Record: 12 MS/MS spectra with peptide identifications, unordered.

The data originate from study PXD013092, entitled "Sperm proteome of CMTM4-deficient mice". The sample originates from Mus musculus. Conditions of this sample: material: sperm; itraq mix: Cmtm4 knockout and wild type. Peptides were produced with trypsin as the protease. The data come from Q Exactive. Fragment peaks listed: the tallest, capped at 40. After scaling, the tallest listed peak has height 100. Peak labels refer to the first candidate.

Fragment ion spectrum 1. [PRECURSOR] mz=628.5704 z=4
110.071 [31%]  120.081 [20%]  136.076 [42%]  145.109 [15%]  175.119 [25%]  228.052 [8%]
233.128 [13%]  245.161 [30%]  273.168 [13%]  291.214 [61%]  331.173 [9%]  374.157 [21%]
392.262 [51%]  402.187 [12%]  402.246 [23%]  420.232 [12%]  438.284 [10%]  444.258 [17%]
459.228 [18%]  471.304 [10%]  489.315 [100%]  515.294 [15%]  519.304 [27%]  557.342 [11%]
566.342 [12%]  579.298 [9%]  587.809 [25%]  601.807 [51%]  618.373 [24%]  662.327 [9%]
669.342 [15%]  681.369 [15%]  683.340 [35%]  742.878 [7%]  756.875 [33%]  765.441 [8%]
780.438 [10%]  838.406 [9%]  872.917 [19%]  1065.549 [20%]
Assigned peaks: y1+ +K(+144.10) at 291.214, y2+ +T at 392.262, y3+ +P at 489.315, y3++ at 245.161, b1+ +(+144.10)-Q at 273.168, b2+ +F at 420.232, b3+ +V at 519.304, b4+ +V at 618.373, b5+ +F at 765.441, b8+ +EGN at 1065.549, b9++ +H at 601.807, b10++ +Y at 683.340, b11++ +F at 756.875, b12++ +Y at 838.406, y3-H2O+ at 471.304, b13-H2O++ at 872.917, imm(H) at 110.071, imm(F) at 120.081, imm(Y) at 136.076, whole tag at 145.109
Top hit: (+144.10)-QFVVFEGNHYFYSPYPTK(+144.10) - confident, 99%
Monoisotopic mass: 2510.2514 Da
Organism: Mus musculus

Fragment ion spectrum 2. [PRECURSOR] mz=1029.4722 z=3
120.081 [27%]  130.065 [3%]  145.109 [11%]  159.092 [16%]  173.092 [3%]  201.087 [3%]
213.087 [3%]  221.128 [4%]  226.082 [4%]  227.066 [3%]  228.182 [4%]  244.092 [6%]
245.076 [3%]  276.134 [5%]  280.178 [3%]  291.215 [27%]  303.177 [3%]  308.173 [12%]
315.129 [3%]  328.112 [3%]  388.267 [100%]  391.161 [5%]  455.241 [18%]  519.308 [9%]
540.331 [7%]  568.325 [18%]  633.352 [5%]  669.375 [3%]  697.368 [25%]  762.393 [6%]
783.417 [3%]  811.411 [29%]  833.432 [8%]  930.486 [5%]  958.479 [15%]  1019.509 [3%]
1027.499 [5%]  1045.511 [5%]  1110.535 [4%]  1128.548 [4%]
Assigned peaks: y1+ +K(+144.10) at 291.215, y2+ +P at 388.267, y3+ +M at 519.308, y4+ +N at 633.352, y5+ +E at 762.393, y6+ +A at 833.432, y7+ +W at 1019.509, b1+ +(+144.10)-Y at 308.173, b2+ +F at 455.241, b3+ +L at 568.325, b4+ +E at 697.368, b5+ +N at 811.411, b6+ +F at 958.479, b7+ +S at 1045.511, b7-H2O+ at 1027.499, b8-H2O+ at 1128.548, a1+ at 280.178, a3+ at 540.331, a4+ at 669.375, a5+ at 783.417, a6+ at 930.486, TA internal at 173.092, AE internal at 201.087, EN-H2O internal at 226.082, DE-H2O internal at 227.066, EN internal at 244.092, DE internal at 245.076, FQ internal at 276.134, AEN internal at 315.129, ENF internal at 391.161, imm(F) at 120.081, imm(W) at 159.092, whole tag at 145.109
Top hit: (+144.10)-YFLENFSTFQDETADDWAENMPK(+144.10) - confident, 99%
Monoisotopic mass: 3085.3895 Da
Organism: Mus musculus

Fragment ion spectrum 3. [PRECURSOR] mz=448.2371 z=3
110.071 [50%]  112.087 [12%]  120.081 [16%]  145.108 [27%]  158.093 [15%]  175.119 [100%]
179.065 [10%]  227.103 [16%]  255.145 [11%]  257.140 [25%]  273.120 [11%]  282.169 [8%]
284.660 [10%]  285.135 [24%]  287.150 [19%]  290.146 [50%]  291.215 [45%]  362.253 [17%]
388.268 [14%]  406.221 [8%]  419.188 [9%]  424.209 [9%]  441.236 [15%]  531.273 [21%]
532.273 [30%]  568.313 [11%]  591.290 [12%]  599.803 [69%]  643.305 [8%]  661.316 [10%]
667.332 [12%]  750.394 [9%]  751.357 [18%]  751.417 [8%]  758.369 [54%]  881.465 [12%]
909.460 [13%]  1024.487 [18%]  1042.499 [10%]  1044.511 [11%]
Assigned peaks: y1+ +R at 175.119, y2+ +D at 290.146, y3+ +E at 419.188, y4+ +L at 532.273, y5+ +E at 661.316, y6+ +P at 758.369, y8++ +FR at 531.273, b1+ +(+144.10)-H at 282.169, b5++ at 406.221, y1-NH3+ at 158.093, y2-NH3+ at 273.120, y5-H2O+ at 643.305, y8-NH3+ at 1044.511, b3-NH3+ at 568.313, b3-NH3++ at 284.660, PE internal at 227.103, imm(H) at 110.071, imm(R-NH3) at 112.087, imm(F) at 120.081, whole tag at 145.108
Top hit: (+144.10)-HFRPELEDR - confident, 99%
Monoisotopic mass: 1341.6911 Da
Organism: Mus musculus

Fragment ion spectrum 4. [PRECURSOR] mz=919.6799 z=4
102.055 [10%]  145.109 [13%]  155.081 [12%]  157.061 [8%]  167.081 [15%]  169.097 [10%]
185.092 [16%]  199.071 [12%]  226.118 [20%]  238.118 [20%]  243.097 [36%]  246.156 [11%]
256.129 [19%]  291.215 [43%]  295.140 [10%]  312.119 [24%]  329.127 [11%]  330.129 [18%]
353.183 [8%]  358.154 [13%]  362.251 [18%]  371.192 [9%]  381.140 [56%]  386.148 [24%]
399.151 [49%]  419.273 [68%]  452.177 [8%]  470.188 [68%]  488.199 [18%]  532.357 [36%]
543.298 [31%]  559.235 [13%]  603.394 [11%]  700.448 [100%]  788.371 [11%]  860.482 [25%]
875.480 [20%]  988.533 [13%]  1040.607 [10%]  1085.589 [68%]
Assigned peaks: y1+ +K(+144.10) at 291.215, y2+ +A at 362.251, y3+ +G at 419.273, y4+ +L at 532.357, y5+ +A at 603.394, y6+ +P at 700.448, y7+ +C(+57.02) at 860.482, y9+ +GA at 988.533, y10+ +P at 1085.589, y10++ at 543.298, b2+ +(+42.01)-AE at 243.097, b3+ +S at 330.129, b5+ +SA at 488.199, b6+ +A at 559.235, b3-H2O+ at 312.119, b4-H2O+ at 399.151, b5-H2O+ at 470.188, PG internal at 155.081, SP-H2O internal at 167.081, PA internal at 169.097, SP internal at 185.092, PGA internal at 226.118, PSA-H2O internal at 238.118, PSA internal at 256.129, AC(+57.02)P internal at 329.127, SPSV internal at 371.192, PGAC(+57.02) internal at 386.148, imm(E) at 102.055, whole tag at 145.109
Top hit: (+42.01)-AESSAATQSPSVSSSSSGAEPSALGGGGGSPGAC(+57.02)PALGAK(+144.10) - probable, 90%
Monoisotopic mass: 3674.7088 Da
Organism: Mus musculus

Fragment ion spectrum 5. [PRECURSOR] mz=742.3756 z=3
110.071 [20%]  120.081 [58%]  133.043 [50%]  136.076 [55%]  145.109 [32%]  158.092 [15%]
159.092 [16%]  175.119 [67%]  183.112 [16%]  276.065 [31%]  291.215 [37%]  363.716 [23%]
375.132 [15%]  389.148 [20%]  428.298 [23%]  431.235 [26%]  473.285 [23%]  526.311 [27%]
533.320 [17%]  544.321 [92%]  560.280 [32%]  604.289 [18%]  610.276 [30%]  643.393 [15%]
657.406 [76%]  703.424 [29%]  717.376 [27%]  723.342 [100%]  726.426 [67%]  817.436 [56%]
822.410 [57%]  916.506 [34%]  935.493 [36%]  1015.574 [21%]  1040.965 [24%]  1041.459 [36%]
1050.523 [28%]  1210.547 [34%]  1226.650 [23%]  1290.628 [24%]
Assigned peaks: y1+ +R at 175.119, y3+ +QQ at 431.235, y4+ +E at 560.280, y5+ +Y at 723.342, y6+ +V at 822.410, y7+ +L at 935.493, y8+ +D at 1050.523, y9+ +C(+57.02) at 1210.547, b4+ at 473.285, b5+ +A at 544.321, b6+ +L at 657.406, b7+ +C(+57.02) at 817.436, b8+ +V at 916.506, b9+ +V at 1015.574, b11+ +C(+57.02)D at 1290.628, y1-NH3+ at 158.092, b5-H2O+ at 526.311, C(+57.02)D internal at 276.065, VC(+57.02)D internal at 375.132, C(+57.02)DL internal at 389.148, imm(C(cam)) at 133.043, imm(Y) at 136.076, whole tag at 145.109
Top hit: (+144.10)-GLGTALC(+57.02)VVC(+57.02)DLVYEQQR - confident, 99%
Monoisotopic mass: 2224.1102 Da
Organism: Mus musculus

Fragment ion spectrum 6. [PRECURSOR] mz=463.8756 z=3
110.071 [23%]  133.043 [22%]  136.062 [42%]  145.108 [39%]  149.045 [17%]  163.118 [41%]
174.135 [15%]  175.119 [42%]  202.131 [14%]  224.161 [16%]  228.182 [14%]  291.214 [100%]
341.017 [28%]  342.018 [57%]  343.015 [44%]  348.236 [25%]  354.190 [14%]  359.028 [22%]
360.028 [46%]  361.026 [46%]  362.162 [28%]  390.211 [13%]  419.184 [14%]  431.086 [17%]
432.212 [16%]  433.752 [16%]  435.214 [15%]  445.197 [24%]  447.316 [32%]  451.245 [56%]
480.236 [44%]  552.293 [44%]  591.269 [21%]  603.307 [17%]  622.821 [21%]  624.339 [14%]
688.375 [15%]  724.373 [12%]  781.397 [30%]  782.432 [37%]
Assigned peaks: y1+ +K(+144.10) at 291.214, y2+ +C(+57.02) at 451.245, y3+ +T at 552.293, b1+ +(+144.10)-G at 202.131, b2+ +C(+57.02) at 362.162, b4+ +TQ at 591.269, b3-H2O+ at 445.197, a1+ at 174.135, a3+ at 435.214, imm(C(cam)) at 133.043, whole tag at 145.108
Top hit: (+144.10)-GC(+57.02)TQSC(+57.02)TC(+57.02)K(+144.10) - confident, 99%
Monoisotopic mass: 1388.6090 Da

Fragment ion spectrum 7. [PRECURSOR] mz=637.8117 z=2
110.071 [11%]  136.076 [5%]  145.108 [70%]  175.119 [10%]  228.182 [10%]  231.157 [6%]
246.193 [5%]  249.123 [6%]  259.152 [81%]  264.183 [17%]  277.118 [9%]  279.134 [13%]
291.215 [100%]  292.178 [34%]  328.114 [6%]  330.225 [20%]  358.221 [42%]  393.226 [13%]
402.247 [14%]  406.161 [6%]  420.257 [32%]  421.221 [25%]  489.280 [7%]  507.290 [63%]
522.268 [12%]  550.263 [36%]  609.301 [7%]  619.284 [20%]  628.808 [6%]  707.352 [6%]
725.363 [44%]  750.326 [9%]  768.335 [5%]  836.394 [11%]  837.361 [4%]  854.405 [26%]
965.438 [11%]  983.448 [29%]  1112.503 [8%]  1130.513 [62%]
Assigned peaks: y1+ +K(+144.10) at 291.215, y2+ +E at 420.257, y3+ +S at 507.290, y5+ +SM at 725.363, y6+ +E at 854.405, y7+ +E at 983.448, b1+ +(+144.10)-F at 292.178, b2+ +E at 421.221, b3+ +E at 550.263, b5+ +SM at 768.335, y2-H2O+ at 402.247, y3-H2O+ at 489.280, y5-H2O+ at 707.352, y6-H2O+ at 836.394, y7-H2O+ at 965.438, b4-H2O+ at 619.284, b5-H2O+ at 750.326, b6-H2O+ at 837.361, a1+ at 264.183, a2+ at 393.226, a3+ at 522.268, p-H2O++ at 628.808, whole tag at 145.108
Top hit: (+144.10)-FEESMSEK(+144.10) - confident, 99%
Monoisotopic mass: 1273.6104 Da
Organism: Mus musculus

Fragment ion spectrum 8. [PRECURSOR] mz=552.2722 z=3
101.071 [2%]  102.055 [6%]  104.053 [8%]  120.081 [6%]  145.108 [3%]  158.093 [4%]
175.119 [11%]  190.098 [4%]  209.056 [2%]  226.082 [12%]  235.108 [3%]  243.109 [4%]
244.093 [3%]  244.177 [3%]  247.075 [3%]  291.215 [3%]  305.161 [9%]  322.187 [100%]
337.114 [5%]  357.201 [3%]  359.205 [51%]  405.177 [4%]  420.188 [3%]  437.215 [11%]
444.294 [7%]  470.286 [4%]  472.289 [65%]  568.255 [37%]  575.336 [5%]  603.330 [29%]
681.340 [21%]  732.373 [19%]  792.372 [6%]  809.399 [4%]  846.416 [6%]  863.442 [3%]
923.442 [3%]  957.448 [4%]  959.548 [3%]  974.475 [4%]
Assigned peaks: y1+ +R at 175.119, y2+ +F at 322.187, y3+ +D at 437.215, y4+ +M at 568.255, y5+ +I at 681.340, y6+ +Q at 809.399, y7+ +N at 923.442, b1+ +(+144.10)-V at 244.177, b2+ +D at 359.205, b3+ +I at 472.289, b4+ +M at 603.330, b5+ +E at 732.373, b6+ +N at 846.416, b7+ +Q at 974.475, y1-NH3+ at 158.093, y2-NH3+ at 305.161, y3-NH3+ at 420.188, y6-NH3+ at 792.372, b7-NH3+ at 957.448, a3+ at 444.294, a4+ at 575.336, EN-H2O internal at 226.082, NQ internal at 243.109, EN internal at 244.093, MD internal at 247.075, imm(Q) at 101.071, imm(E) at 102.055, imm(M) at 104.053, imm(F) at 120.081, whole tag at 145.108
Top hit: (+144.10)-VDIMENQIMDFR - confident, 99%
Monoisotopic mass: 1653.7976 Da
Organism: Mus musculus

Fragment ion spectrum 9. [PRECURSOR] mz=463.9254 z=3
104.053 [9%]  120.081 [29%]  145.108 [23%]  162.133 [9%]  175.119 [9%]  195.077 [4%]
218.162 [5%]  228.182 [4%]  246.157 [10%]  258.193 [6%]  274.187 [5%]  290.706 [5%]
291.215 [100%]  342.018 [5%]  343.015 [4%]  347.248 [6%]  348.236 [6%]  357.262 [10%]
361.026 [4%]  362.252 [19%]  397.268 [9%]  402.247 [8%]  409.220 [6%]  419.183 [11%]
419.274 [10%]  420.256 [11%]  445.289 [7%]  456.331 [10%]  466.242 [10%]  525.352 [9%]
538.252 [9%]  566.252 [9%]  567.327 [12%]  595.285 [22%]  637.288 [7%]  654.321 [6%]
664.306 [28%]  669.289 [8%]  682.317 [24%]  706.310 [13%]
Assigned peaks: y1+ +R at 175.119, y4+ +TMM at 538.252, y5+ +M at 669.289, b1+ +(+144.10)-L at 258.193, b2-NH3+ at 397.268, imm(M) at 104.053, whole tag at 145.108
Top hit: (+144.10)-LRPPIMTMMR - probable, 90%
Monoisotopic mass: 1388.7576 Da
Organism: Mus musculus

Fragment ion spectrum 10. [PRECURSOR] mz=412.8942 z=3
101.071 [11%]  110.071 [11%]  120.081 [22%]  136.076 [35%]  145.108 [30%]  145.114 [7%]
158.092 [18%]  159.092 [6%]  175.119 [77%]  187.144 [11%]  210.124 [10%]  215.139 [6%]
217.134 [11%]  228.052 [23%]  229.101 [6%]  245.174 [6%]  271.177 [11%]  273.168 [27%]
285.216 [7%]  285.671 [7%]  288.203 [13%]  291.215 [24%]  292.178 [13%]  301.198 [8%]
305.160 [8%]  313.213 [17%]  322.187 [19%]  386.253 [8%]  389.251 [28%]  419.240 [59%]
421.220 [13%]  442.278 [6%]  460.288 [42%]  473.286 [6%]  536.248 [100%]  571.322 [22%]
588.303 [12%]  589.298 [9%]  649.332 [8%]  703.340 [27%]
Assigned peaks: y1+ +R at 175.119, y2+ +L at 288.203, y3+ +T at 389.251, y4+ +A at 460.288, b1+ +(+144.10)-F at 292.178, b2+ +E at 421.220, b3+ +D at 536.248, b4+ +L at 649.332, y1-NH3+ at 158.092, y2-NH3+ at 271.177, y4-H2O+ at 442.278, y5-NH3+ at 571.322, y5-H2O++ at 285.671, TL-CO internal at 187.144, TL internal at 215.139, imm(Q) at 101.071, imm(F) at 120.081, whole tag at 145.108
Top hit: (+144.10)-FEDLQATLR - confident, 99%
Monoisotopic mass: 1235.6632 Da
Organism: Mus musculus

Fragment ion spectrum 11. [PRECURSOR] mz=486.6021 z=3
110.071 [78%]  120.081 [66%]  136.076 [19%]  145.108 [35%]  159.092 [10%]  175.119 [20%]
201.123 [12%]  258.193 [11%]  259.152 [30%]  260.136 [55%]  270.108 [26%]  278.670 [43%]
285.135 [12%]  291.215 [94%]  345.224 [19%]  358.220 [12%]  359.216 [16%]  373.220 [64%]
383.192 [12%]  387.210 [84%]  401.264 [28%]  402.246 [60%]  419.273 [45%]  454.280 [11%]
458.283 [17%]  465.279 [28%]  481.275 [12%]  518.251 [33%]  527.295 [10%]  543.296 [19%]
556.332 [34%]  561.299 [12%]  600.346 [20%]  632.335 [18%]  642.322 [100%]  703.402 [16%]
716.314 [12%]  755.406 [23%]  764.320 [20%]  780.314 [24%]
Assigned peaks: y1+ +K(+144.10) at 291.215, y2+ +Q at 419.273, y3+ +H at 556.332, y3++ at 278.670, y4+ +F at 703.402, y8++ at 543.296, b1+ +(+144.10)-D at 260.136, b2+ +I at 373.220, b4+ +PG at 527.295, b5+ +D at 642.322, b6+ +I at 755.406, y2-H2O+ at 401.264, y2-NH3+ at 402.246, a2+ at 345.224, PGD internal at 270.108, FH internal at 285.135, IPGD internal at 383.192, imm(H) at 110.071, imm(F) at 120.081, whole tag at 145.108
Top hit: (+144.10)-DIPGDIFHQK(+144.10) - confident, 99%
Monoisotopic mass: 1456.7918 Da
Organism: Mus musculus

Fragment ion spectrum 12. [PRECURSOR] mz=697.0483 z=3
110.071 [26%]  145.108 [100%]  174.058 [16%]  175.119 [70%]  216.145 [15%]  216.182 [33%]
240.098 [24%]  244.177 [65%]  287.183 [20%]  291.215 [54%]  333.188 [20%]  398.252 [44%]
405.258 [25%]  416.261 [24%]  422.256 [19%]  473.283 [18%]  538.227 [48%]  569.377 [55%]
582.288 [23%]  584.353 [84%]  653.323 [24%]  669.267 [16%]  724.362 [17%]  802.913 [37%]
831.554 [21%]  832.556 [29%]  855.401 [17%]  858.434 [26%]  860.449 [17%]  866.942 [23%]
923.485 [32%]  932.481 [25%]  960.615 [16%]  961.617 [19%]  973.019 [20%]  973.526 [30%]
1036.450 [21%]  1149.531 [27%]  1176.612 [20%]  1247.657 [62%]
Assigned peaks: y1+ +K(+144.10) at 291.215, y2+ +N at 405.258, y7+ at 932.481, y13++ at 802.913, y14++ +Q at 866.942, y15++ +I at 923.485, b1+ +(+144.10)-V at 244.177, y14-NH3++ at 858.434, a1+ at 216.182, whole tag at 145.108
Top hit: (+144.10)-VIQGVC(+57.02)LSRPETAENK(+144.10) - probable, 90%
Monoisotopic mass: 2088.1241 Da